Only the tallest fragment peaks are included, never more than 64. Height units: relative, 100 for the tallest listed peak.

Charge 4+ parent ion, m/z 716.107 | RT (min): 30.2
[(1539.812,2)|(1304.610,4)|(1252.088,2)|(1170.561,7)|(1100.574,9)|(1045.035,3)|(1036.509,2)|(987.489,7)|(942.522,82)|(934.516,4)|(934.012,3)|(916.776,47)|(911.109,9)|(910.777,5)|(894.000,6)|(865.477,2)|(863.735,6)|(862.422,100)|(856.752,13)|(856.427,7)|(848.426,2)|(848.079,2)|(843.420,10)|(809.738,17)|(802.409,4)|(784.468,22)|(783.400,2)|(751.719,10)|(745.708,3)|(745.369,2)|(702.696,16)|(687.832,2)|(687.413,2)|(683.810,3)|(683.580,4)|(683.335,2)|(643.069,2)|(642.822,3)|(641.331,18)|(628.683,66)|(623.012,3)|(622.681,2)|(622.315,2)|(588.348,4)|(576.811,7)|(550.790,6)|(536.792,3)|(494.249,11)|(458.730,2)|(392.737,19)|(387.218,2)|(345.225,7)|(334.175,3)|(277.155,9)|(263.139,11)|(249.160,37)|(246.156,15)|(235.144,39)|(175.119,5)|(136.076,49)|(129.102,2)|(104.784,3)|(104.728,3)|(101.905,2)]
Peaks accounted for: 175.119 = y1 +R, 246.156 = y2 +A, 387.218 = y6++, 576.811 = y9++ +HLE, 641.331 = y10++ +E, 702.696 = y17+++, 751.719 = y18+++ +F, 809.738 = y19+++ +C(pam), 843.420 = y20+++ +T, 862.422 = y21+++ +G, 916.776 = y22+++ +Y, 687.832 = y22++++, 277.155 = b2 +IY, 334.175 = b3 +G, 1045.035 = y17-NH3++, 249.160 = a2, 136.076 = imm Y
Assignment: IYGTC(pam)FPNRTQLDEHLERLEEAR (0.75)
Measured neutral mass: 2860.399 Da

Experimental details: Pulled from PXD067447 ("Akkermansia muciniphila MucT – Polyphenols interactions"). The sample comes from Akkermansia muciniphila ATCC BAA-835. Conditions of this sample: strain: MucT (ATCC BAA-835); material: cells; medium: basal medium; treatment: vehicle control; time: 21 h. The peptides result from digestion with trypsin. For these measurements the instrument was Orbitrap Exploris 480 and fragmentation was done by HCD.